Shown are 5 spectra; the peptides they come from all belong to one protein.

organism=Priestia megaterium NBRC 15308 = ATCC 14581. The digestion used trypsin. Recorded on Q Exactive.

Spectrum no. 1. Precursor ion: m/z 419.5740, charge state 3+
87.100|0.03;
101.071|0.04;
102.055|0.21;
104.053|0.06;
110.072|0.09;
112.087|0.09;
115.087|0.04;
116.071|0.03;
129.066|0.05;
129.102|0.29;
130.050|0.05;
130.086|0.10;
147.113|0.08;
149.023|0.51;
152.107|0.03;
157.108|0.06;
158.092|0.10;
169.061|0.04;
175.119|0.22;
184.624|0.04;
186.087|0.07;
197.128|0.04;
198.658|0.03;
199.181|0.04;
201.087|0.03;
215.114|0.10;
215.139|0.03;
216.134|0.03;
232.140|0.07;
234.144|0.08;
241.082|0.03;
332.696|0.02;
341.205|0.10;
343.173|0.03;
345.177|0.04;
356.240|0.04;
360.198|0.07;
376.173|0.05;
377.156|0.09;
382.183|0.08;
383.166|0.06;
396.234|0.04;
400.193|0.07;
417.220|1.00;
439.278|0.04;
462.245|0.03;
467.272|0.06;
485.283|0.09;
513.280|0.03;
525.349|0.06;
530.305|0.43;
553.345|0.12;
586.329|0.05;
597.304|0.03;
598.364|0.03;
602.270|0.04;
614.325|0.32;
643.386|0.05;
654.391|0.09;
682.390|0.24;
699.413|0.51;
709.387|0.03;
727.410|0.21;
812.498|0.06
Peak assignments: immonium Q = 101.071; immonium E = 102.055; immonium R-NH3 = 112.087; y1-H2O = 157.108; y1-NH3 = 158.092; y1 = 175.119; internal GQ = 186.087; internal AE = 201.087; y2-NH3 = 215.114; y2 = 232.140; y3-NH3 = 343.173; b3 = 356.240; y3 = 360.198; y4-NH3 = 400.193; y4 = 417.220; b4-H2O = 467.272; b4 = 485.283; y5-NH3 = 513.280; y5 = 530.305; a5 = 586.329; b5-NH3 = 597.304; b5 = 614.325; y6 = 643.386; a6 = 699.413; b6 = 727.410
Likeliest peptide: RKAEELIGQGR
Reliability: 99%

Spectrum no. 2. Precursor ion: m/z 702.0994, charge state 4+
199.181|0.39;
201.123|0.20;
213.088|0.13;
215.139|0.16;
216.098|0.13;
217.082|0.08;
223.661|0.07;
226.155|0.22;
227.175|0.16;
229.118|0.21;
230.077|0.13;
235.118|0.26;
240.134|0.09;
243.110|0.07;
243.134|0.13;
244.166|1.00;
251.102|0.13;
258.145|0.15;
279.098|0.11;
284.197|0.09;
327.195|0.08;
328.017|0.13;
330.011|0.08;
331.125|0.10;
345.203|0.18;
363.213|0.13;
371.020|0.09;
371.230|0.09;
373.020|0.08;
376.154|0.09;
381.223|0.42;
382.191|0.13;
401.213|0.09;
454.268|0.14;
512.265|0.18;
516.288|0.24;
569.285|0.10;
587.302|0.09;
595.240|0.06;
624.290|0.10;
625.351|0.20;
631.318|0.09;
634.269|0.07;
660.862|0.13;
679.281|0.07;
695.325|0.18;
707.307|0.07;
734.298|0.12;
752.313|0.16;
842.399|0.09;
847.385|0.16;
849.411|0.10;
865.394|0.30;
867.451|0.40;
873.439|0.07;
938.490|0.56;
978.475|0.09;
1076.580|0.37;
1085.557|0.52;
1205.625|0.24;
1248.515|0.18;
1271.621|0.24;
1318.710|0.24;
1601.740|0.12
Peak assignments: internal LL-CO = 199.181; a2 = 201.123; internal LT = 215.139; internal TN = 216.098; internal DT = 217.082; y2-H2O = 226.155; internal LL = 227.175; b2 = 229.118; internal ND = 230.077; internal HP = 235.118; internal SGL-H2O = 240.134; internal NQ = 243.110; y2 = 244.166; internal DY-CO = 251.102; internal SGL = 258.145; internal DY = 279.098; internal GLL = 284.197; internal TND = 331.125; y3-H2O = 363.213; internal SGLL = 371.230; y3 = 381.223; internal LMH = 382.191; y4 = 512.265; y5 = 625.351; b7-H2O = 734.298; b7 = 752.313; b8-H2O = 847.385; b8 = 865.394; y7 = 867.451; y8 = 938.490; b9 = 978.475; y9 = 1085.557; y11 = 1271.621; y14 = 1601.740
Likeliest peptide: LDYDTSGLLLLTNDGEFANQLMHPK
Reliability: 99%

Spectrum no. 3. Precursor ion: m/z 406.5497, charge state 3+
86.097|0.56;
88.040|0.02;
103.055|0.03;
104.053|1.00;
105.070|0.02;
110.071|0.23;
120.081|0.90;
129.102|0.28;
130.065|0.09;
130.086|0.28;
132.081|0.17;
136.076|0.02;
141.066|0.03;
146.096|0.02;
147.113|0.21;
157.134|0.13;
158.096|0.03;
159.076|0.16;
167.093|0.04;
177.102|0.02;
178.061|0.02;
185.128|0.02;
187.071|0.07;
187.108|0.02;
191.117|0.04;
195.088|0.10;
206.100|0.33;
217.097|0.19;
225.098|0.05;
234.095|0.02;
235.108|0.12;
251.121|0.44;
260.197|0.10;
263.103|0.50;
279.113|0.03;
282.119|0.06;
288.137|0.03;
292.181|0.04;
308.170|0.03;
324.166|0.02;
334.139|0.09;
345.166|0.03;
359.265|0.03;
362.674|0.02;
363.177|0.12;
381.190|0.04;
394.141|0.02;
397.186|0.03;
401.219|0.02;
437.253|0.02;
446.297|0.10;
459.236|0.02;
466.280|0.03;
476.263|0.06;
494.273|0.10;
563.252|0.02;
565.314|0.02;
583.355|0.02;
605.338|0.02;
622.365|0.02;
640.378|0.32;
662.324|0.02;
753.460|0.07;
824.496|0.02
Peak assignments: immonium L/I = 86.097; immonium D = 88.040; immonium M = 104.053; immonium H = 110.071; immonium F = 120.081; y1-H2O = 129.102; y1-NH3 = 130.086; y1 = 147.113; internal AI-CO = 157.134; internal DA-CO = 159.076; internal GH-CO = 167.093; internal AI = 185.128; internal DA = 187.071; internal SV = 187.108; internal GH = 195.088; internal HS = 225.098; internal FD-CO = 235.108; a2 = 251.121; y2 = 260.197; internal FD = 263.103; b2 = 279.113; internal GHS = 282.119; y5^2+ = 292.181; internal IGH = 308.170; internal HSV = 324.166; internal FDA = 334.139; y3 = 359.265; internal GHSV = 381.190; b3 = 394.141; internal HSVL = 437.253; y4 = 446.297; y5 = 583.355; y6-H2O = 622.365; y6 = 640.378; y7 = 753.460; y8 = 824.496
Likeliest peptide: MFDAIGHSVLK
Reliability: 99%

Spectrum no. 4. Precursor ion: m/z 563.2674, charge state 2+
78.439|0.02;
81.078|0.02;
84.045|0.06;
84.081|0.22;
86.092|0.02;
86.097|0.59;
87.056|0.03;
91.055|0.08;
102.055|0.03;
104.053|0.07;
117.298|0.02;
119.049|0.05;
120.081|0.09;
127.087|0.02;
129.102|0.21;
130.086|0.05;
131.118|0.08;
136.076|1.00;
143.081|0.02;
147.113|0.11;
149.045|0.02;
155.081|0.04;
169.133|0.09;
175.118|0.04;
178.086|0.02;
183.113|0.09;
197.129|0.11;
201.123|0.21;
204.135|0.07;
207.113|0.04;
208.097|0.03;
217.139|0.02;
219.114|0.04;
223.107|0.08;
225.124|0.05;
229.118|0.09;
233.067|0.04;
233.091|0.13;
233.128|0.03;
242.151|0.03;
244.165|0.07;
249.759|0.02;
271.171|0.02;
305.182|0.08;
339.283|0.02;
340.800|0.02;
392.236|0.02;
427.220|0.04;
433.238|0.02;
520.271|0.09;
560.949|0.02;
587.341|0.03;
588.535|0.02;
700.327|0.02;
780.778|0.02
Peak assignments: a1 = 84.045; immonium K-NH3 = 84.081; immonium L/I = 86.097; immonium M = 104.053; y1-H2O = 129.102; y1-NH3 = 130.086; immonium Y = 136.076; y1 = 147.113; a2 = 197.129; y2 = 204.135; b2-H2O = 207.113; b2-NH3 = 208.097; b2 = 225.124; y3 = 305.182; y4 = 433.238; y5 = 520.271
Likeliest peptide: (pyro)-QLYSMSQTGK
Reliability: 99%

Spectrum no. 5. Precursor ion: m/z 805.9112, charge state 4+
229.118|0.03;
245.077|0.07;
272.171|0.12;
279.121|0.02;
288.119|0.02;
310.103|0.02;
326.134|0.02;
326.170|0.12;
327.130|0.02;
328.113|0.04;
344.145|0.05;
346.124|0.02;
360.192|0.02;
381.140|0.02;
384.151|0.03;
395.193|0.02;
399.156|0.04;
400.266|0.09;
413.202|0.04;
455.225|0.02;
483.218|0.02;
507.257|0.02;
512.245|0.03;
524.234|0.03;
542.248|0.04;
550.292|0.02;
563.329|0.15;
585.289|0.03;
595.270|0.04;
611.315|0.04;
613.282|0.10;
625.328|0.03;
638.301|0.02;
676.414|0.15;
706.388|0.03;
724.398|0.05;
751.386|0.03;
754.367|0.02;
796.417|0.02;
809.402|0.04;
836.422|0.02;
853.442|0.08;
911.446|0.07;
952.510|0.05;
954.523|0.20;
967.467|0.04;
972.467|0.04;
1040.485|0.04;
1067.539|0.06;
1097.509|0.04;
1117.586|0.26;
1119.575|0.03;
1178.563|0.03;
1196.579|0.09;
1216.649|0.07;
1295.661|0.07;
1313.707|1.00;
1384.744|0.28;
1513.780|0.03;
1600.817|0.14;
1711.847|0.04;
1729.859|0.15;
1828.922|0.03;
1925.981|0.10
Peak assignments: internal EV = 229.118; internal DE = 245.077; y2 = 272.171; internal SEA = 288.119; internal EVD-H2O = 326.134; internal EVP = 326.170; internal PND = 327.130; internal ESE-H2O = 328.113; internal EVD = 344.145; internal ESE = 346.124; internal PVY = 360.192; internal GPND = 384.151; y3 = 400.266; internal PVES = 413.202; a5 = 455.225; b5 = 483.218; internal PVYF = 507.257; internal PVESE = 542.248; y4 = 563.329; b6 = 611.315; internal PVESEA = 613.282; internal PVYFM = 638.301; y5 = 676.414; b7-H2O = 706.388; b7 = 724.398; internal PVYFML = 751.386; b8-NH3 = 836.422; b8 = 853.442; b9 = 952.510; y7 = 954.523; b10 = 1067.539; y8 = 1117.586; b11-H2O = 1178.563; b11 = 1196.579; y9 = 1216.649; y10 = 1313.707; y11 = 1384.744; y12 = 1513.780; y13 = 1600.817; y14-H2O = 1711.847; y14 = 1729.859; y15 = 1828.922; y16 = 1925.981
Likeliest peptide: VGPNDKIEVDEVPVESEAPVYFMLYKPR
Reliability: 99%

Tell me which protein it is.
Pseudouridine synthase (rluB, A0A0B6AHG8).

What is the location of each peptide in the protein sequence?
RKAEELIGQGR (17-27), VGPNDKIEVDEVPVESEAPVYFMLYKPR (42-69), LDYDTSGLLLLTNDGEFANQLMHPK (101-125), MFDAIGHSVLK (193-203), QLYSMSQTGK (232-241).

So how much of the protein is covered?
35% of the sequence (85 out of 241 residues).